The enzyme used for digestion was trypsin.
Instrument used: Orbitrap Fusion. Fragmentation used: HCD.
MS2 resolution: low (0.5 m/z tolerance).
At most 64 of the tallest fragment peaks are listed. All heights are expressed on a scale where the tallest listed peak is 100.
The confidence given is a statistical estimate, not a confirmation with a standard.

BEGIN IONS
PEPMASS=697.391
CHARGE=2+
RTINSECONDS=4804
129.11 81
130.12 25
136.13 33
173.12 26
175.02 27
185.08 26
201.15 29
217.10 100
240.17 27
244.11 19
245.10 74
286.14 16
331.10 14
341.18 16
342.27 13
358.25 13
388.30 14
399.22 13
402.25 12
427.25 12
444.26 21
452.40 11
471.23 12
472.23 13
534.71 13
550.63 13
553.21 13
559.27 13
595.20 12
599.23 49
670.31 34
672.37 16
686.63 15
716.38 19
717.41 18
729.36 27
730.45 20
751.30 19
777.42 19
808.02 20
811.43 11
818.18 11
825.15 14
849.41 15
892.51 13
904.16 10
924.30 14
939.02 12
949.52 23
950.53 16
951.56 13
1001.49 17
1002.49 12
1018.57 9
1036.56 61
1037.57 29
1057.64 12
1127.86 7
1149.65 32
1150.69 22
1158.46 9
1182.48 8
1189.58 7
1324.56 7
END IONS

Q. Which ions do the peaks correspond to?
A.
y3 331.10
y4 444.26
y6 672.37
y7 729.36
y8 892.51
y9 949.52
y10 1036.56
y11 1149.65
b2 245.10
b3 358.25
y1-H2O 129.11
y10-H2O 1018.57
a2 217.10
b4-H2O or y4-NH3 427.25
imm(Y) 136.13
y10 iso1 1037.57
y11 iso1 1150.69

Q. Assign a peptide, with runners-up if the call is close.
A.
1. MLLSGYGVELAIK (confidence 0.99)

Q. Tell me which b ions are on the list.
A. b2 and b3.